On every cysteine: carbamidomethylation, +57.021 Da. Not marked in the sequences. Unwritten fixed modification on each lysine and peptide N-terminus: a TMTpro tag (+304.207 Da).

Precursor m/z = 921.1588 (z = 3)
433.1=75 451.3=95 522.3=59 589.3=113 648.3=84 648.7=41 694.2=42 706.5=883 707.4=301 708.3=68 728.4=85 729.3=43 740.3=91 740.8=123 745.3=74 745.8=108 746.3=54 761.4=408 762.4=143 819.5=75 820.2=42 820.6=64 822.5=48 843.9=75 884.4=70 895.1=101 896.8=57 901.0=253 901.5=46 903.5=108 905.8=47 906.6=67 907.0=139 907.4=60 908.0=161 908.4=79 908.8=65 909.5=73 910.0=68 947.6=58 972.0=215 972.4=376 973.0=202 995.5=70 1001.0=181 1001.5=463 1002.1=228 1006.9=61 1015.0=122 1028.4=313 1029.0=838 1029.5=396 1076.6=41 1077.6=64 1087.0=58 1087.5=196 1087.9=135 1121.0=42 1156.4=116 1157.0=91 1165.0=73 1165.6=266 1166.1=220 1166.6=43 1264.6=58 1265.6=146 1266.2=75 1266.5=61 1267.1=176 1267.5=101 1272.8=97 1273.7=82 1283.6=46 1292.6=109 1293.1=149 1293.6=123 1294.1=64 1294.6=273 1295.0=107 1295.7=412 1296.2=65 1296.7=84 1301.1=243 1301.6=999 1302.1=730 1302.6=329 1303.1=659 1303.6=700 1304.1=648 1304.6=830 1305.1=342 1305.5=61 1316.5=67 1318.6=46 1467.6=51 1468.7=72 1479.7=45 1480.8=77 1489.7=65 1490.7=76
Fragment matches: {"y1": 451.3, "y2": 522.3, "y4": 706.5, "y5": 819.5, "y6": 947.6, "y9": 1294.6, "y11": 1479.7, "y11(2+)": 740.8, "y16(2+)": 1001.5, "y18(2+)": 1087.5, "y20(2+)": 1165.0, "b3": 589.3, "b5": 761.4, "b7": 995.5, "b12": 1467.6, "b15(2+)": 908.0, "b16(2+)": 972.4, "b17(2+)": 1029.0, "b10-H2O": 1264.6, "y4 13C": 707.4, "b5 13C": 762.4}
Leading candidate: QGVGDYATSVGQPVEQLPSAK with a sodium ion in place of a proton (+21.982 Da); the site is not settled
Estimated confidence: 90%
Lower-ranked matches: none found
Taxon: Streptomyces formicae | Precursor neutral mass: 2760.455 Da

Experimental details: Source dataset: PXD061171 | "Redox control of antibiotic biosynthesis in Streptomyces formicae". Organism: Streptomyces formicae. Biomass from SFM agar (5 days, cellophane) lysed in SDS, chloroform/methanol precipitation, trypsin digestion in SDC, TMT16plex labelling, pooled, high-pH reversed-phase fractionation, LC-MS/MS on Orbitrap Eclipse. Recorded for this sample: material: whole-cell biomass; medium: SFM agar; time: 5 days growth. The proteins had been digested by trypsin. Spectra were recorded on Orbitrap Eclipse using CID fragmentation. Fragment tolerance: 0.5 m/z.